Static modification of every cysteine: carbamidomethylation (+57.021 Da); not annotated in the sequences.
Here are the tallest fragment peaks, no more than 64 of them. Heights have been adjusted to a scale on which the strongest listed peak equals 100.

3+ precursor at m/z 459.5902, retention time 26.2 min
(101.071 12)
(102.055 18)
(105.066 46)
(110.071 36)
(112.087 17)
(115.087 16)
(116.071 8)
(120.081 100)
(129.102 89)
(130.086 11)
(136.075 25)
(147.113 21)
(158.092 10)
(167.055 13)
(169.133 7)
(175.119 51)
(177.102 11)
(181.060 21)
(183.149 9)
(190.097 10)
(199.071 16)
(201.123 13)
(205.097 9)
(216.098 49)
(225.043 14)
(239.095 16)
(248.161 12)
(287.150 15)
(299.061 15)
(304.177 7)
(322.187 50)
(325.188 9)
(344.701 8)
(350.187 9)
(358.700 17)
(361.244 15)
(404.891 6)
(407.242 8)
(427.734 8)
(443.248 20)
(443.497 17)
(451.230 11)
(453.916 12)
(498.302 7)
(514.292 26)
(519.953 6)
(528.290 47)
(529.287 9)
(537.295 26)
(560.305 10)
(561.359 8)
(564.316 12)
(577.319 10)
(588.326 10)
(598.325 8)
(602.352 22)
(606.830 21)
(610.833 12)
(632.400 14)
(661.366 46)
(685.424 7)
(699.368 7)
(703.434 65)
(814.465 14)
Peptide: FRQQRPLEFR
Match confidence: 99%
Mods: none; Molecular formula: C62H97N21O15; Share of listed intensity explained: 38%; Bond coverage: 6 of 9; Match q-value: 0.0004; From protein: Myeloid leukemia factor 2 (MLF2, Q15773); Position in protein: 203-212; Protein's organism: Homo sapiens; Neutral mass: 1375.749 Da
Matched peaks: imm F at 120.081, y1 at 175.119, y2 at 322.187, b8^2+ at 528.290, y5 at 661.366, y8^2+ at 537.295, y9-NH3^2+ at 606.830, imm E at 102.055, b5^2+ at 358.700, imm R-NH3 at 112.087, b2-NH3 at 287.150, y4 at 564.316, imm Q at 101.071, p-NH3^3+ at 453.916, y3 at 451.230, y1-NH3 at 158.092, b5-NH3^2+ at 350.187, b2 at 304.177, b5-NH3 at 699.368

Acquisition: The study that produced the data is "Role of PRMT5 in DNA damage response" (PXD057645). The sample comes from Homo sapiens. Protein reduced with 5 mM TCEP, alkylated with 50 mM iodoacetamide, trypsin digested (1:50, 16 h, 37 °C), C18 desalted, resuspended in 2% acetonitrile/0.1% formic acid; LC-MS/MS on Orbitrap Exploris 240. Sample conditions: treatment: untreated. Digested with trypsin. MS2 spectra: HCD, acquired on Orbitrap Exploris 240.